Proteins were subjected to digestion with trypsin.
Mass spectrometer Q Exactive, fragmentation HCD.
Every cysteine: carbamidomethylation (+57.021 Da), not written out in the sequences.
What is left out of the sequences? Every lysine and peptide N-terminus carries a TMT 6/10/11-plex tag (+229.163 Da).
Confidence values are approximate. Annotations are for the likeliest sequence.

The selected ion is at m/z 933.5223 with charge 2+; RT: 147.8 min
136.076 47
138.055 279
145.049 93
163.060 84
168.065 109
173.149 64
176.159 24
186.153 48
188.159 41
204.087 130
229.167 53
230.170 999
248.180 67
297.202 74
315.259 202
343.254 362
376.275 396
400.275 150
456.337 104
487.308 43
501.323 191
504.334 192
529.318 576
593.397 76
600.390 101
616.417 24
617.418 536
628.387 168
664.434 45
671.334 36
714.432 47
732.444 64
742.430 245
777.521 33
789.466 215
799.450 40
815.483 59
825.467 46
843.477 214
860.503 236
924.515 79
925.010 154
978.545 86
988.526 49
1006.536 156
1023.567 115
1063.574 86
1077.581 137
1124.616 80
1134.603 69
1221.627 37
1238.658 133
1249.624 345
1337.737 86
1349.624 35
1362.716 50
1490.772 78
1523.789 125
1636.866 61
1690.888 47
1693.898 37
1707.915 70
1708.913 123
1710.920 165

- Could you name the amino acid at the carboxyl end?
  Lysine, K.

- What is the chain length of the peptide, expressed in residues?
  It contains 13 residues.

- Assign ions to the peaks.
  whole tag (230.170); b3 (529.318); y3 (617.418); y1 (376.275); b1 (343.254); b10 (1249.624); b5 (742.430); y6 (860.503); y5 (789.466); b6 (843.477); a1 (315.259); y2 (504.334); a3 (501.323); b4 (628.387); b7 (1006.536); p-17(2+) (925.010); b2 (400.275); b8 (1077.581); y9 (1238.658); y12 (1523.789); y7 (1023.567); y3-17 (600.390); a7 (978.545); y10 (1337.737); y8 (1124.616); p-18(2+) (924.515); b12 (1490.772); b9 (1134.603); y4 (732.444); a6 (815.483); b11 (1362.716); b7-18 (988.526); y4-18 (714.432); imm(Y) (136.076); b6-18 (825.467); y2-17 (487.308); y9-17 (1221.627)

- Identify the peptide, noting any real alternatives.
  {"LGEVNTYAGDLQK": "99%"}

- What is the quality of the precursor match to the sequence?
  The calculated m/z is 933.5223, so the error is 0.0 ppm.

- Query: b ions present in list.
  b1, b2, b3, b4, b5, b6, b7, b8, b9, b10, b11 and b12.

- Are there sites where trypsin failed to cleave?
  Zero missed sites.

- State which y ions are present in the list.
  y1, y2, y3, y4, y5, y6, y7, y8, y9, y10 and y12.